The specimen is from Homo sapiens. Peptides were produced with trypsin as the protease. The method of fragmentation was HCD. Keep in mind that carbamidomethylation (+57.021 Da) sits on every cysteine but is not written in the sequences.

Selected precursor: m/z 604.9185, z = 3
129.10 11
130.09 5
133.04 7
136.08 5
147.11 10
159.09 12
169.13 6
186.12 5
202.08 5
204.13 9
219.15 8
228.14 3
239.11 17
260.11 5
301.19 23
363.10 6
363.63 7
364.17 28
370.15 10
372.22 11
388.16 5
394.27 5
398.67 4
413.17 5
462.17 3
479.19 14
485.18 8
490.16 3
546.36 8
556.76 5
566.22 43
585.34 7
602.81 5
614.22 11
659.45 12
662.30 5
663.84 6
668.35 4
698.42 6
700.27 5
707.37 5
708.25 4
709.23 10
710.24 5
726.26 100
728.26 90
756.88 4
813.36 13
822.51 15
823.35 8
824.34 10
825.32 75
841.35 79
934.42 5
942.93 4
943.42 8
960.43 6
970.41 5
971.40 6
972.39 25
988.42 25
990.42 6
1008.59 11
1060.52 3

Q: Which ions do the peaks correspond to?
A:
147.11  y1 +K
204.13  y2 +G
364.17  y3 +C
479.19  y4 +D
566.22  y5 +S
726.26  y6 +C
363.63  y6++
825.32  y7 +V
413.17  y7++
972.39  y8 +F
239.11  b2 +TH
370.15  b3 +M
485.18  b4 +D
614.22  b5 +E
728.26  b6 +N
841.35  b7 +L
988.42  b8 +F
129.10  y1-H2O
130.09  y1-NH3
186.12  y2-H2O
462.17  y4-NH3
708.25  y6-H2O
709.23  y6-NH3
823.35  b7-H2O
970.41  b8-H2O
971.40  b8-NH3
700.27  a6
813.36  a7
960.43  a8
228.14  internal NL
260.11  internal VC
363.10  internal CSD
490.16  internal MDEN
133.04  imm(C(cam))

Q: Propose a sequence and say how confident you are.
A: THMDENLFVCSDCGK
Match probability: 99%

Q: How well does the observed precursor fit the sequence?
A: Calc. m/z 604.9165, error +3.3 ppm.